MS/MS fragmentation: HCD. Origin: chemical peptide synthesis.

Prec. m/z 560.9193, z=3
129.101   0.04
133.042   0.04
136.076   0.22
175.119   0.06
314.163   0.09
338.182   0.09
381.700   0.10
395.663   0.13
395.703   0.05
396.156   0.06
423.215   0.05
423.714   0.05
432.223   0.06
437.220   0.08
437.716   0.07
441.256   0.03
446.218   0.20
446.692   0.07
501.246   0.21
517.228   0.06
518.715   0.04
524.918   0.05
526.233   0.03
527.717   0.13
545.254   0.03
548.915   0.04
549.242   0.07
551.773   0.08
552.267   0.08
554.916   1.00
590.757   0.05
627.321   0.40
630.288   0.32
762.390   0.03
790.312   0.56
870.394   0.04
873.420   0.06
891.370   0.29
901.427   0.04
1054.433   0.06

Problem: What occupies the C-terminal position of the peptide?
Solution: Arginine (R)

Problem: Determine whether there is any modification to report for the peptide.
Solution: Yes. Reportable: carbamidomethylation on C9.

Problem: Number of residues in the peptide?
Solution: Peptide length = 13 residues.

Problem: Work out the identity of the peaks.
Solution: 175.119 y1 +R | 338.182 y2 +Y | 501.246 y3 +Y | 630.288 y4 +E | 790.312 y5 +C[Carbamidomethyl] | 395.663 y5^2 | 891.370 y6 +T | 1054.433 y7 +Y | 527.717 y7^2 | 441.256 b4 | 627.321 b6 +GE | 314.163 b6^2 | 446.218 b8^2 +YT | 526.233 b9^2 +C[Carbamidomethyl] | 590.757 b10^2 +E | 518.715 y7-18^2 | 873.420 b8-18 | 437.220 b8-18^2 | 517.228 b9-18^2 | 554.916 precursor-18^3 | 133.042 imm(C(cam)) | 136.076 imm(Y)

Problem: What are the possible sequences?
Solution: VRNAGEYTC[Carbamidomethyl]EYYR [0.99]

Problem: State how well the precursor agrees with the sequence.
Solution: Against the calculated m/z of 560.9193, the error is -0.1 ppm.